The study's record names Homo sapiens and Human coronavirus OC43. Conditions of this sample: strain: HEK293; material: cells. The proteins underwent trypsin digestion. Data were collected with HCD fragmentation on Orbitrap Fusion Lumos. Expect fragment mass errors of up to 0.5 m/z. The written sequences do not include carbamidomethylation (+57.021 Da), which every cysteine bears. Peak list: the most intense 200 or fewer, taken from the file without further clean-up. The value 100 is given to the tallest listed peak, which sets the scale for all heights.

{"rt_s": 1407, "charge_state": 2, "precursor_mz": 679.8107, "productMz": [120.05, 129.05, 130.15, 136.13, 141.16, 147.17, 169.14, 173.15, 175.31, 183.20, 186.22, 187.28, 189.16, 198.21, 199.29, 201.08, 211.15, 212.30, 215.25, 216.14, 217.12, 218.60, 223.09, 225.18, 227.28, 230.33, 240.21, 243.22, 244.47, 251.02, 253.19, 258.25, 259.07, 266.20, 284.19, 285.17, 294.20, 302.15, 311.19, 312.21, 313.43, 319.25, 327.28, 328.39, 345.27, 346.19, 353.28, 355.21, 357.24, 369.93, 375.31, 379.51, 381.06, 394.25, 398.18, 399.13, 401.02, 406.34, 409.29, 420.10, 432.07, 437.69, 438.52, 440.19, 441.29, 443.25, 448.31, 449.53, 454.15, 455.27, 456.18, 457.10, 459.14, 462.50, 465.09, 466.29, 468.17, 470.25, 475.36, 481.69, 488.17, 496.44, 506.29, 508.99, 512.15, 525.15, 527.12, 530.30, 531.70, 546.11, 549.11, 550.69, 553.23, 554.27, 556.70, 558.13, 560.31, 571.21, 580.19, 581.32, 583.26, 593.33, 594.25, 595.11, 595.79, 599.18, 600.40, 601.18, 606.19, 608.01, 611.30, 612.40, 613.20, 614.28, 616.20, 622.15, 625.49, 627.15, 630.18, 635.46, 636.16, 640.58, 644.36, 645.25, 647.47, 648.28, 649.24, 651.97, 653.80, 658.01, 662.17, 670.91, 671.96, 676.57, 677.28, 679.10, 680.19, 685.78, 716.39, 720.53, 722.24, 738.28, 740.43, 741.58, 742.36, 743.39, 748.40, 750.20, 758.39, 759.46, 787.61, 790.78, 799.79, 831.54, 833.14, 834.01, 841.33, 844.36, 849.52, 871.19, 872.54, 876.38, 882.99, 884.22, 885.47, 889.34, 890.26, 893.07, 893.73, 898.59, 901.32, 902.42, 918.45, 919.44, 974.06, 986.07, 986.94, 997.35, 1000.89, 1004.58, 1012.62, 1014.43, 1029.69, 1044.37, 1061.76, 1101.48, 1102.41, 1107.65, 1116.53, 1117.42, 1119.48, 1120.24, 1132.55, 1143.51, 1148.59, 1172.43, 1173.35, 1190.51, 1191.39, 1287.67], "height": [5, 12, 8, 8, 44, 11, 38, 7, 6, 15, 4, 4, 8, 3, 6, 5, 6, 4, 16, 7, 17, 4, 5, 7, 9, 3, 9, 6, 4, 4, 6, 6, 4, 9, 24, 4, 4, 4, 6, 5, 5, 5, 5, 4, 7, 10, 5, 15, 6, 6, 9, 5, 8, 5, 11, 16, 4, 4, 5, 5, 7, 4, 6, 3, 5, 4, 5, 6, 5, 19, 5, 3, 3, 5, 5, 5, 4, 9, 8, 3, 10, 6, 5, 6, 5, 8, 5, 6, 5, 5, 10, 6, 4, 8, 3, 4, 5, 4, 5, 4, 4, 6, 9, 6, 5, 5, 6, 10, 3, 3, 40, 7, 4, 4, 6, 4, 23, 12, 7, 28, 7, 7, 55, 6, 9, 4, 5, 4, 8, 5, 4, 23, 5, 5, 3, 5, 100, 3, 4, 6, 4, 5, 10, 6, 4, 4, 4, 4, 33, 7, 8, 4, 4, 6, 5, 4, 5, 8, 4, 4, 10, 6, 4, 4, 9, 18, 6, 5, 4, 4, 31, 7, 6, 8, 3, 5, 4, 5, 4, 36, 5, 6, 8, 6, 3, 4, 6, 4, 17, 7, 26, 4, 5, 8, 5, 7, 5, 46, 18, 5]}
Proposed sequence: APADDMFGVGNHK, 99%
Modified residues: none | Theoretical neutral mass: 1357.6085 Da | Mass error: -1.2 ppm | Bond coverage: 12 of 12 | Source protein: Rho GTPase-activating protein 21 (ARHGAP21, Q5T5U3) | Protein positions: 1775-1787 | Organism: Homo sapiens | Measured neutral mass: 1357.607 Da | Residues whose order the peaks leave open: none
Interpreted peaks:
147.17	y(1)
284.19	y(2)
398.18	y(3)
455.27	y(4)
554.27	y(5)
611.30	y(6)
758.39	y(7)
889.34	y(8)
1004.58	y(9)
1119.48	y(10)
1190.51	y(11)
1287.67	y(12)
644.36	y(12) 2+
169.14	b(2)
240.21	b(3)
355.21	b(4)
470.25	b(5)
601.18	b(6)
748.40	b(7)
266.20	y(2)-H2O
1101.48	y(10)-H2O
583.26	b(6)-H2O
141.16	a(2)
670.91	precursor-H2O 2+
120.05	Imm-F
456.18	y(4) iso1
612.40	y(6) iso1
759.46	y(7) iso1
890.26	y(8) iso1
1191.39	y(11) iso1